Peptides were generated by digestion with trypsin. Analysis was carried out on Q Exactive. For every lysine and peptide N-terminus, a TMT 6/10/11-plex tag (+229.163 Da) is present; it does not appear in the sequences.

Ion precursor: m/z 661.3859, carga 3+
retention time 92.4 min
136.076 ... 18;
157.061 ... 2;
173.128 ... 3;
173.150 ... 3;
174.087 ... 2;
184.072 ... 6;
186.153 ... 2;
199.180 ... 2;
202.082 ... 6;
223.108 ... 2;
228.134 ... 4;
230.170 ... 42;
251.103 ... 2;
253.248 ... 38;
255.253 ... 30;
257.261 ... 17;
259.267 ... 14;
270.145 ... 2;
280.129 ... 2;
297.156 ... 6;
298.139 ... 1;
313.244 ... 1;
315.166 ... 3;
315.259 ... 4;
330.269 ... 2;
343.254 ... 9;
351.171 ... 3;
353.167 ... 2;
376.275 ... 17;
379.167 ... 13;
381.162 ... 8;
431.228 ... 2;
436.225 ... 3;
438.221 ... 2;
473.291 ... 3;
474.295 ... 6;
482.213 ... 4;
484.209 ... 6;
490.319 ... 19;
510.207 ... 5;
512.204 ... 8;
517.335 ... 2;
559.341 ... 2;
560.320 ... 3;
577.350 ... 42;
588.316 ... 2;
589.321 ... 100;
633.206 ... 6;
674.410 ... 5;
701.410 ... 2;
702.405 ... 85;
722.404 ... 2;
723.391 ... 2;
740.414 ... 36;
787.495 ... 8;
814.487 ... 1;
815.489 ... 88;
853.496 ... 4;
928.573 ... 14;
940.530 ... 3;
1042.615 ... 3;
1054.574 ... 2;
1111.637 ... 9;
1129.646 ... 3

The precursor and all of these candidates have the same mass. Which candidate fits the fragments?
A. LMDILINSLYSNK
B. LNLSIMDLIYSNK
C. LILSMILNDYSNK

Candidate A. Matching b and y ions: 15 for A, 7 for B and 6 for C.

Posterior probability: 99%
Ions assigned: 136.076 = imm(Y); 174.087 = int(NS-CO); 184.072 = int(NS-H2O); 202.082 = int(NS); 223.108 = int(YS-CO); 228.134 = int(IN); 230.170 = tag ion; 251.103 = int(YS); 297.156 = int(INS-H2O); 315.166 = int(INS); 315.259 = a(1); 343.254 = b(1); 376.275 = y(1); 473.291 = y(2)-NH3; 474.295 = b(2); 490.319 = y(2); 559.341 = y(3)-H2O; 560.320 = y(3)-NH3; 577.350 = y(3); 589.321 = b(3); 674.410 = a(4); 702.405 = b(4); 722.404 = y(4)-H2O; 723.391 = y(4)-NH3; 740.414 = y(4); 787.495 = a(5); 815.489 = b(5); 853.496 = y(5); 928.573 = b(6); 940.530 = y(6); 1042.615 = b(7); 1054.574 = y(7); 1111.637 = b(8)-H2O; 1129.646 = b(8)